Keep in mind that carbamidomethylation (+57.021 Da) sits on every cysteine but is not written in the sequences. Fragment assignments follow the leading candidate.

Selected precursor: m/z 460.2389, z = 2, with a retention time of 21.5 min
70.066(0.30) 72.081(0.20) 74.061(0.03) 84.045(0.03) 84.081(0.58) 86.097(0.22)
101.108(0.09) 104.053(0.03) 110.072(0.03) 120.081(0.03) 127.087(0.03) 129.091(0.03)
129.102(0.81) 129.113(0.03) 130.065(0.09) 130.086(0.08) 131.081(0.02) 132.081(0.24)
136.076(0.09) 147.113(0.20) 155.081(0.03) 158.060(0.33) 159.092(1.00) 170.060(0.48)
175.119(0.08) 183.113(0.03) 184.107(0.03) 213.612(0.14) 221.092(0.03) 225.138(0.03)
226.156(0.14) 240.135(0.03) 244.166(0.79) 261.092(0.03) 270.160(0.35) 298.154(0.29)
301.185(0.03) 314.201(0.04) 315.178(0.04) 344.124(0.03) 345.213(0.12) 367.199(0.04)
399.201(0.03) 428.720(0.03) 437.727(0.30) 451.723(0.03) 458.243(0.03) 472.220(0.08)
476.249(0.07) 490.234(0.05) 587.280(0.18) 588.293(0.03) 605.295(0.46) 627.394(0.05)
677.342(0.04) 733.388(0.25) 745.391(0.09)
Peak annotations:
m/z 147.11: y1+
m/z 244.17: y2+
m/z 345.21: y3+
m/z 476.25: y4+
m/z 605.30: y5+
m/z 733.39: y6+
m/z 367.20: y6++
m/z 315.18: b2+
m/z 129.10: y1-H2O+
m/z 130.09: y1-NH3+
m/z 226.16: y2-H2O+
m/z 458.24: y4-H2O+
m/z 587.28: y5-H2O+
m/z 298.15: b2-NH3+
m/z 451.72: parent-NH3++
m/z 261.09: internal EM
m/z 490.23: internal KEMT
m/z 70.07: imm. P
m/z 74.06: imm. T
m/z 84.05: imm. E-H2O
m/z 84.08: imm. K-NH3
m/z 101.11: imm. K
m/z 104.05: imm. M
m/z 159.09: imm. W
Possible sequences: {"WKEMTPK": "very strong"}
Modifications: none
Molecular formula: C42H66N10O11S
Error: -0.1 ppm
Share of listed intensity explained: 63%
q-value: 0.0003
Observed mass: 918.463 Da

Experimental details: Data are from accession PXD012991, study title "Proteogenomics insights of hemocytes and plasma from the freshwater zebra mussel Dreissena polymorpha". The specimen is from Dreissena polymorpha. Peptides were generated by digestion with trypsin. MS used: Q Exactive.